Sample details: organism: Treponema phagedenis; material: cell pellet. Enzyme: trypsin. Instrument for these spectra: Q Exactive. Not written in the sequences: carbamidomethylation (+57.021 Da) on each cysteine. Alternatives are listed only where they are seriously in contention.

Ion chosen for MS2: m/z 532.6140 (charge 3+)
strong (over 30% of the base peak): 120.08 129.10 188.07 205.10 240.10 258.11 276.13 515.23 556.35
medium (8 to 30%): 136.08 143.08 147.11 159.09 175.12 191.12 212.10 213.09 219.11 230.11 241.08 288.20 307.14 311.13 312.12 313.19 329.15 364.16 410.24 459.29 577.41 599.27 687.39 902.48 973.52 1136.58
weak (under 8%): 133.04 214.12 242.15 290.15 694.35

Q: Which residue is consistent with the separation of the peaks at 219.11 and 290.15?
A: It works out to 71.04, which fits alanine (A) (residue mass 71.04).

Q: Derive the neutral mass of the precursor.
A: Evaluating 3 × (m/z − 1.00728) gives 1594.820 Da.

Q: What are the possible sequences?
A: {"FAAAVYASQMPPSKK": "almost certain"}

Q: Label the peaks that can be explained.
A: [(120.08, "F immonium"), (129.10, "y1-H2O"), (136.08, "Y immonium"), (147.11, "y1"), (191.12, "a2"), (214.12, "int. AAA"), (219.11, "b2"), (242.15, "int. AAV"), (290.15, "b3"), (313.19, "int. PSK"), (410.24, "int. PPSK"), (459.29, "y4"), (556.35, "y5"), (687.39, "y6"), (694.35, "b7"), (902.48, "y8"), (973.52, "y9"), (1136.58, "y10")]